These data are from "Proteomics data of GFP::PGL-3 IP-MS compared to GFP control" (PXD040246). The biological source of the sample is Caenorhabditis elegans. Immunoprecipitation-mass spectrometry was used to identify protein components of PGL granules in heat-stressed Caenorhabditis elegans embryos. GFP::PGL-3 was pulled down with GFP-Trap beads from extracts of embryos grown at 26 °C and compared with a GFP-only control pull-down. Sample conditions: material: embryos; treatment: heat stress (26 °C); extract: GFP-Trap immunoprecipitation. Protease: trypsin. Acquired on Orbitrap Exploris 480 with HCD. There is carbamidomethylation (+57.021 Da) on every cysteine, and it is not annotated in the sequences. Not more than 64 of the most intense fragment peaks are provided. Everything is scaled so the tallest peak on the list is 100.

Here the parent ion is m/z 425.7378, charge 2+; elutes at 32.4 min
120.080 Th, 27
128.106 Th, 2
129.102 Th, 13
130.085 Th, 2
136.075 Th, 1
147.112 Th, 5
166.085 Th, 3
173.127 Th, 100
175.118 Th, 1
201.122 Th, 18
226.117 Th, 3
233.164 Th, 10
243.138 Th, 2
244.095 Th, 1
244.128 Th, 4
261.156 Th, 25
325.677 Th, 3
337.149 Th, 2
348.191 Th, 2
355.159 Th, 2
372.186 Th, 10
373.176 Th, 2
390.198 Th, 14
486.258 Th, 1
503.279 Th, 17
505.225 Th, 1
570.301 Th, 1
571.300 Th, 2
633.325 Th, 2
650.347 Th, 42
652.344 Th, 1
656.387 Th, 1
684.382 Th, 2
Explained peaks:
120.080 imm F
129.102 y1-H2O
130.085 y1-NH3
147.112 y1
173.127 a2
201.122 b2
243.138 y4-H2O^2
244.128 y2-NH3
261.156 y2
325.677 y5^2
348.191 b3
372.186 y3-H2O
390.198 y3
486.258 y4-NH3
503.279 y4
633.325 y5-NH3
650.347 y5
Call: SLFLENK
Certainty: secure
Mods: none
Formula: C39H63N9O12
Theoretical neutral mass: 849.4596 Da
Precursor error: +1.7 ppm
Explained intensity: 89%
Bond coverage: 5 of 6
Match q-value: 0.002
Protein match: Lipoprotein (C01G6.3, Q17572)
Residues: 127-133
Protein's organism: Caenorhabditis elegans
Observed mass: 849.461 Da